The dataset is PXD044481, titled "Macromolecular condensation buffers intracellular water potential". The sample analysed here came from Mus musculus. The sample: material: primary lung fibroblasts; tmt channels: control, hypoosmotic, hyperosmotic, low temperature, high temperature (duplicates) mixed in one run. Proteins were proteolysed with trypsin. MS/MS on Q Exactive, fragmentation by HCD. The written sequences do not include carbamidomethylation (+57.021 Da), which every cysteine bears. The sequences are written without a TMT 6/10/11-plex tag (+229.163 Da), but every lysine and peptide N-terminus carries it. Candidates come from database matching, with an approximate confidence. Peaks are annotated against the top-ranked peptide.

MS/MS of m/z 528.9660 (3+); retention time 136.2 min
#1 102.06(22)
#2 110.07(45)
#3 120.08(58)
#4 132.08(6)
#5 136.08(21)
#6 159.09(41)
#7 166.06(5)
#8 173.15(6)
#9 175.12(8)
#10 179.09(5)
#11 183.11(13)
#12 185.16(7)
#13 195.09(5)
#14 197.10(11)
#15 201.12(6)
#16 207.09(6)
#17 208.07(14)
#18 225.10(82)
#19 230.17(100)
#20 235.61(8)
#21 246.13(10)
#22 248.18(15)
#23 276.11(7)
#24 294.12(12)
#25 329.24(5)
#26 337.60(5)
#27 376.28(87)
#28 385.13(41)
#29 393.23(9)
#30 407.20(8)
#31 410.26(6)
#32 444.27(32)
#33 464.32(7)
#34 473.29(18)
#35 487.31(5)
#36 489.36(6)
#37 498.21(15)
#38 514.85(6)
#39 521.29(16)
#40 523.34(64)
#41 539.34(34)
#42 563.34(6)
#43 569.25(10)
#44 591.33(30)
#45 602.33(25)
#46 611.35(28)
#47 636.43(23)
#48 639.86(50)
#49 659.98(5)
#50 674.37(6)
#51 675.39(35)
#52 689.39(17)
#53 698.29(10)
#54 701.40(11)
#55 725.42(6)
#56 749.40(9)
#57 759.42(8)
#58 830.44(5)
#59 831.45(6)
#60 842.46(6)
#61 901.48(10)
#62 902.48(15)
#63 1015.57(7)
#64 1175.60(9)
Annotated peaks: 230.17 (whole tag); 376.28 (y1); 120.08 (imm. F); 159.09 (imm. W); 539.34 (y2); 444.27 (b2); 591.33 (b3); 136.08 (imm. Y); 759.42 (b5); 563.34 (a3); 725.42 (y3); 842.46 (b6-H2O); 329.24 (b1)
Proposed sequence: VDFPATWYK
Confidence: 99%
Modified residues: only the fixed ones
Chemical formula: C72[13C]8H115N13[15N]2O18
Monoisotopic mass: 1583.8754 Da
Error: +0.5 ppm
Bonds covered: 7 of 8
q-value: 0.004
Taxon: Mus musculus